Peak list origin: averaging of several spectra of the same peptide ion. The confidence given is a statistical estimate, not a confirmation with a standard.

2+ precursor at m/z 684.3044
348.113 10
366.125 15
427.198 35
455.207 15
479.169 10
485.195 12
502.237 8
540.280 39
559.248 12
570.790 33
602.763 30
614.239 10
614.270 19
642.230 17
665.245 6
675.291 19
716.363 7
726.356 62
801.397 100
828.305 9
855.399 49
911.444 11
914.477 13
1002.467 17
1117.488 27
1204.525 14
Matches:
1. YSDFEWLHDR (99%)
Modifications: none
Calculated monoisotopic mass: 1366.5942 Da
Residues the ladder does not order: H8-R10
Matched peaks: 348.11 is b3-H2O | 366.13 is b3 | 427.20 is y3 | 479.17 is internal SDFE | 540.28 is y4 | 559.25 is y8²⁺ | 602.76 is y9²⁺ | 614.24 is a5 | 642.23 is b5 | 675.29 is parent-H2O²⁺ | 726.36 is y5 | 828.31 is b6 | 855.40 is y6 | 1002.47 is y7 | 1117.49 is y8 | 1204.53 is y9

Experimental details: This one is from Zea mays. Which fragmentation method? CID.